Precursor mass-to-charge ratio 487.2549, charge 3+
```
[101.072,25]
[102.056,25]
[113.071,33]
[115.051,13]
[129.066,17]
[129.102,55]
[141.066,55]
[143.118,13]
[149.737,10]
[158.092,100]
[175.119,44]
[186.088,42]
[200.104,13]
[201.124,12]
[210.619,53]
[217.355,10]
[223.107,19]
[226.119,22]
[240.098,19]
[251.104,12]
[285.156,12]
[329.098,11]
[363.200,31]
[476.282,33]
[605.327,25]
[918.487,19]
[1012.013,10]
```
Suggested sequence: NAVEQANKEISTR
Confidence in the match: confident
Other contenders: none
Monoisotopic mass: 1458.7427 Da
Share of listed intensity explained: 49%
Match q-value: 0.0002
Source protein: Nucleotide-binding protein H16_A3060 (H16_A3060, Q0K786)
Neutral mass: 1458.743 Da
Order not shown by the fragments: N1-A2, E4-K8, S11-T12
Matched peaks:
- 175.12: y1
- 363.20: y3
- 476.28: y4
- 605.33: y5
- 186.09: b2
- 285.16: b3
- 158.09: a2
- 200.10: QA internal
- 201.12: IS internal
- 101.07: immonium Q
- 102.06: immonium E

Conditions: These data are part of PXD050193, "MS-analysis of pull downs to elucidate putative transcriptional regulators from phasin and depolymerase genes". The sample material stems from Cupriavidus necator H16. Conditions of this sample: strain: Re2058/pCB113 (derived from H16); material: promoter pull-down eluate from crude protein extract; medium: mineral salts medium with canola oil and urea; treatment: promoter DNA pull-down. The proteins underwent trypsin digestion. Acquisition instrument: Q Exactive HF. Multiply charged fragments may be listed at their singly charged m/z, since the data were charge-deconvoluted.